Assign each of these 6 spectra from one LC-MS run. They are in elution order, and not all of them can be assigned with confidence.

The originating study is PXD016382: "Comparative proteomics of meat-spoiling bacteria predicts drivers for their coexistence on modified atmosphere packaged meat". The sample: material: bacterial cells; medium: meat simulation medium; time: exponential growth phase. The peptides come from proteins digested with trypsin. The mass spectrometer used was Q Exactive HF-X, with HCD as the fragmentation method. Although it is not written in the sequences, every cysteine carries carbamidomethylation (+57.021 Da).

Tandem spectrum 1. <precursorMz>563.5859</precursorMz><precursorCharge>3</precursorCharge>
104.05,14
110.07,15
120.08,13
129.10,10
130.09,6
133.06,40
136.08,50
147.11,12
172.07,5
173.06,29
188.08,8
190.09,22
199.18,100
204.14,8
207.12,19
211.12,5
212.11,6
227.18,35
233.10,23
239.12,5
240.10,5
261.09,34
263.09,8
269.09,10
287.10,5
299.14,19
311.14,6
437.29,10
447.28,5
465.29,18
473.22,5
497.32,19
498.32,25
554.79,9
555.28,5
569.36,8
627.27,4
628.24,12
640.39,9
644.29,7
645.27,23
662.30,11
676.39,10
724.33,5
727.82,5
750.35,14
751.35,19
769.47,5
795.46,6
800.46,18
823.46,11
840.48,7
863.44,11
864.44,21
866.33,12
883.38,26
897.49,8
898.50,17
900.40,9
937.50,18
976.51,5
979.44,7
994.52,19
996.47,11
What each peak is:
147.11  y1
204.14  y2
724.33  y6
727.82  y12(2+)
130.09  y1-NH3
207.12  a2
110.07  imm. H
120.08  imm. F
136.08  imm. Y
Peptide: AYTTDFEHYQNDGK (confidence 90%)

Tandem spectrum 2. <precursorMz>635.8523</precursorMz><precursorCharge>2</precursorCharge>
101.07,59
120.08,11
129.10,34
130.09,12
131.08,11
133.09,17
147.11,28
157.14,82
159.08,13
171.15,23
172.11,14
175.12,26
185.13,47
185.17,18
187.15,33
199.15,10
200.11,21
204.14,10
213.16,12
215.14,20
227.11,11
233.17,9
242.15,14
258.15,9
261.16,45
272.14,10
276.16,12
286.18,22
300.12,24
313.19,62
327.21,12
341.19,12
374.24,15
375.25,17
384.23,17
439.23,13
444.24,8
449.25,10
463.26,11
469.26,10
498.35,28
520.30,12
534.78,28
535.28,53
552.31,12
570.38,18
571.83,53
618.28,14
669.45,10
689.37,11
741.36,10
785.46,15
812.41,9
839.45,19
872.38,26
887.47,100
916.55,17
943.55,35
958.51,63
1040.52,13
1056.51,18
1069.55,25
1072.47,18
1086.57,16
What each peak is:
147.11  y1
276.16  y2
439.23  y3
552.31  y4
689.37  y5
887.47  y7
444.24  y7(2+)
958.51  y8
1086.57  y9
185.13  b2
313.19  b3
384.23  b4
129.10  y1-H2O
130.09  y1-NH3
258.15  y2-H2O
535.28  y4-NH3
1069.55  y9-NH3
534.78  y9-H2O(2+)
157.14  a2
172.11  int QA-CO
200.11  int QA
242.15  int LQ
449.25  int PTHL
741.36  int PTHLYE
101.07  imm. Q
Peptide: ALQAPTHLYEK (confidence 99%)

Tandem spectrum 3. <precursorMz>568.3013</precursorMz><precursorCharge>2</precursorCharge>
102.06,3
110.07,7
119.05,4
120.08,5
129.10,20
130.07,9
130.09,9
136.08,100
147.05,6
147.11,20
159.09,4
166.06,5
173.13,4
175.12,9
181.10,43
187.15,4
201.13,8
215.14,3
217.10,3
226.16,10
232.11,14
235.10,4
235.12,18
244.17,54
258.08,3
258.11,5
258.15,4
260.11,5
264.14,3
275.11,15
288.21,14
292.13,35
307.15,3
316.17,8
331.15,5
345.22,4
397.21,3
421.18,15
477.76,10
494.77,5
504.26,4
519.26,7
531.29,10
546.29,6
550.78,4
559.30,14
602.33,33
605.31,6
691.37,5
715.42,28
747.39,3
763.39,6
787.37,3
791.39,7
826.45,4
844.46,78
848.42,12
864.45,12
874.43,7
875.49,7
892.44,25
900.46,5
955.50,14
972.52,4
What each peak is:
175.12  y1
288.21  y2
531.29  y4
602.33  y5
715.42  y6
844.46  y7
972.52  y8
292.13  b2
421.18  b3
826.45  y7-H2O
955.50  y8-NH3
477.76  y8-H2O(2+)
275.11  b2-NH3
264.14  a2
258.11  int QE
102.06  imm. E
136.08  imm. Y
Peptide: YQEIANEIR (confidence 99%)

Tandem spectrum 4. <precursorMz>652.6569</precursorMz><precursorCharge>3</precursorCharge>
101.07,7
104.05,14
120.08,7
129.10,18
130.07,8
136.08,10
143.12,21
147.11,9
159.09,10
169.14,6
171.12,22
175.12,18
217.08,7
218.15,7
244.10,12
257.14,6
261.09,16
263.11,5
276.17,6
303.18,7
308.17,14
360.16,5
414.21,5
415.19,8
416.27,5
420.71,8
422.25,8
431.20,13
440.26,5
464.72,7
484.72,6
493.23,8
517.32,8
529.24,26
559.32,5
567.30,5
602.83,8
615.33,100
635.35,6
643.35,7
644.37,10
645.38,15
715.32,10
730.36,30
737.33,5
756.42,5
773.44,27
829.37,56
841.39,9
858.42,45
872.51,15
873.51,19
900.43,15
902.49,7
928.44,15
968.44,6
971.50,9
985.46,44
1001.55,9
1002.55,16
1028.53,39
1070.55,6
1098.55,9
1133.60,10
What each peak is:
175.12  y1
276.17  y2
615.33  y5
308.17  y5(2+)
730.36  y6
858.42  y7
971.50  y8
1028.53  y9
900.43  y16(2+)
414.21  b4
529.24  b5
715.32  b6
829.37  b7
415.19  b7(2+)
928.44  b8
464.72  b8(2+)
985.46  b9
493.23  b9(2+)
1098.55  b10
841.39  y7-NH3
420.71  y7-H2O(2+)
968.44  b9-NH3
484.72  b9-NH3(2+)
1070.55  a10
244.10  int QD
101.07  imm. Q
159.09  imm. W
Peptide: REGADWNVGIQDPNQTR (confidence 99%)
Likely interfering peptide: VAMEVQQTLQR, 2+, precursor 651.85. Ions: b2 171.12, y2 303.18, y3 416.27, b4 431.20, y4 517.32, y5 645.38, y6 773.44, y7 872.51, y8 1001.55

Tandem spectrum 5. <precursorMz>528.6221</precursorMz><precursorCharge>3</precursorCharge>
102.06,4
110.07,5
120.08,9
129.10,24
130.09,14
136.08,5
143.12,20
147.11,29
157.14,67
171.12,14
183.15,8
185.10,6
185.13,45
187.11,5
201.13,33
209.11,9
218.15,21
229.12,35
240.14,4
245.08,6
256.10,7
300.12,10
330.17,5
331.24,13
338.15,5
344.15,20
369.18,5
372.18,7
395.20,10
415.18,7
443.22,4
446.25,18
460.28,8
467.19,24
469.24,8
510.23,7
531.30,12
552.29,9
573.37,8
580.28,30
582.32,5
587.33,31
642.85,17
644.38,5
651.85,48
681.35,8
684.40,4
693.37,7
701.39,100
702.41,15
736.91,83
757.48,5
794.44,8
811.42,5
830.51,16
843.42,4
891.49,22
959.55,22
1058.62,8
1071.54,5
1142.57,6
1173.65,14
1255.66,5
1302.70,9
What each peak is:
147.11  y1
229.12  y3(2+)
701.39  b8
130.09  y1-NH3
120.08  imm. F
136.08  imm. Y
Peptide: TIGLATGSTPLDFYK (confidence 40%); EVIHFYEKVFGSK with an M+1 precursor (confidence 15%)

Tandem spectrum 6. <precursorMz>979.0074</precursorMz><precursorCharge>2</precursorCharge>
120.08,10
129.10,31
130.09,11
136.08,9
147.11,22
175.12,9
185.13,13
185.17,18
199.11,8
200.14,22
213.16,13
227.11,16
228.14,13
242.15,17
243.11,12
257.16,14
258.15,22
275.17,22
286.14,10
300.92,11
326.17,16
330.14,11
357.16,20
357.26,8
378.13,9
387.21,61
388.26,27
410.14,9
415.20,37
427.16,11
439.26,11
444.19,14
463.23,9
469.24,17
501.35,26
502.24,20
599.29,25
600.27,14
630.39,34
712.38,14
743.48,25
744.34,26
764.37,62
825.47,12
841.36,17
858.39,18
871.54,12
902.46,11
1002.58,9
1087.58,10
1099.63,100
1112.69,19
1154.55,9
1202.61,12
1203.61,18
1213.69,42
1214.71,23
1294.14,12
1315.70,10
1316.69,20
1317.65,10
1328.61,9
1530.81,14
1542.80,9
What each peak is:
147.11  y1
275.17  y2
388.26  y3
501.35  y4
630.39  y5
743.48  y6
1002.58  y8
1099.63  y9
1542.80  y13
415.20  b4
502.24  b5
744.34  b7
858.39  b8
129.10  y1-H2O
130.09  y1-NH3
257.16  y2-H2O
258.15  y2-NH3
841.36  b8-NH3
387.21  a4
330.14  int SNQ
357.16  int PMQ
444.19  int SNQN
599.29  int PMQIE
712.38  int PMQIEL
120.08  imm. F
Peptide: [-17.0265]-QFGVSNQNPMQIELLQK (confidence 99%)